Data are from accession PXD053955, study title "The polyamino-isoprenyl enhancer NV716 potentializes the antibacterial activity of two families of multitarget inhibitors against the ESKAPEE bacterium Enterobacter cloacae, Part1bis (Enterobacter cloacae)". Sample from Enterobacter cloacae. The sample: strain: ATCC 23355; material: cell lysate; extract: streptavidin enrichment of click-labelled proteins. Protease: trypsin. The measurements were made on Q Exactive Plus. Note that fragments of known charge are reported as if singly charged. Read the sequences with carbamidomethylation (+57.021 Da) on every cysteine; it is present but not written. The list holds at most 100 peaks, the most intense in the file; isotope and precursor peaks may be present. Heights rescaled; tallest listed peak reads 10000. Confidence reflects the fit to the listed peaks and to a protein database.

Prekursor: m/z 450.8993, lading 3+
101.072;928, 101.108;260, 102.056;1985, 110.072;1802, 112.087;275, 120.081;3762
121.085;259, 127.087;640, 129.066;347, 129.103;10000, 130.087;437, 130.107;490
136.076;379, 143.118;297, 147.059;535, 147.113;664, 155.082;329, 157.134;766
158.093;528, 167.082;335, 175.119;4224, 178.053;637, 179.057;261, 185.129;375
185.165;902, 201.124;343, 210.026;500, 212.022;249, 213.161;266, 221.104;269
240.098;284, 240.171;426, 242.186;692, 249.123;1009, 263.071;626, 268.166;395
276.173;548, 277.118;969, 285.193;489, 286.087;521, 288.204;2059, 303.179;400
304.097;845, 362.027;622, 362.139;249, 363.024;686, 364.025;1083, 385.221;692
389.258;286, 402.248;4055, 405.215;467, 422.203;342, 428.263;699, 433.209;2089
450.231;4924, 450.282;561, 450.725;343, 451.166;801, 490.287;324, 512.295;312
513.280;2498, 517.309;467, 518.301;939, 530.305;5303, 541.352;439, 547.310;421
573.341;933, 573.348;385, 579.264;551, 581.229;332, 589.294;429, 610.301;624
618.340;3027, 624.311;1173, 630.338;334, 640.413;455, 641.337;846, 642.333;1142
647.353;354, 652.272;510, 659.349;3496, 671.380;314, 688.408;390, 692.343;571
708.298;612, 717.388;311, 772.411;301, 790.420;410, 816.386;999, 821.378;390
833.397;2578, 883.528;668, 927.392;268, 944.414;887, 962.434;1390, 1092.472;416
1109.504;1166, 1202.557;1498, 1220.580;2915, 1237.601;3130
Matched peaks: -
First choice: no peptide assigned
Measured neutral mass: 1349.676 Da